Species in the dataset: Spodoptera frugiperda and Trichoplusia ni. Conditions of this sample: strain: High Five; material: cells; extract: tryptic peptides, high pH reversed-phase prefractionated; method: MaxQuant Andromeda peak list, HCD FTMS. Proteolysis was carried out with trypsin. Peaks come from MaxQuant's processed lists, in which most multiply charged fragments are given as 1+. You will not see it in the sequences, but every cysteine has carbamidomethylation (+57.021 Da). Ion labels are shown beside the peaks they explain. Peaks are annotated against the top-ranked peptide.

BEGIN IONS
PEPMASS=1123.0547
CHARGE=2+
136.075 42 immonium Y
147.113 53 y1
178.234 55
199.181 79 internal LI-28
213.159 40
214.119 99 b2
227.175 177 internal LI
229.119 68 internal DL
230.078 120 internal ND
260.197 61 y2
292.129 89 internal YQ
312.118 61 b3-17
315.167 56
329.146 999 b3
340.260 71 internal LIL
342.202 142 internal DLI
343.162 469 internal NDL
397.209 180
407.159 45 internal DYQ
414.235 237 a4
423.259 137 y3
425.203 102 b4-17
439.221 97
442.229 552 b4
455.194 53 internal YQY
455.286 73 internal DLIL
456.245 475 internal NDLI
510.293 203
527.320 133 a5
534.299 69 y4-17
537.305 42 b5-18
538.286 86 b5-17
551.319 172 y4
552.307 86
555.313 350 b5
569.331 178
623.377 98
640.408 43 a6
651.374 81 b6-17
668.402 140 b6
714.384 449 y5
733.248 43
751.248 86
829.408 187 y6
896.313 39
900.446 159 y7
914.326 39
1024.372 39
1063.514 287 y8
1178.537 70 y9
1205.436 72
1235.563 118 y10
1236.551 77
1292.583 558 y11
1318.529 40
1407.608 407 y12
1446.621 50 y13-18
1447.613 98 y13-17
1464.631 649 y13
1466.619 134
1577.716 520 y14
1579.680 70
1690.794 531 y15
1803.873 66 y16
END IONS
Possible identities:
  VNDLILLGN[+0.9840]GGDYADYQYLK - 0.99
Modified residues: deamidation on N9 | Chemical formula: C102H153N23O34 | Monoisotopic mass: 2244.0950 Da | Matched intensity: 85% | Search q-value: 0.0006 | Stretches of unproven order: V1-N2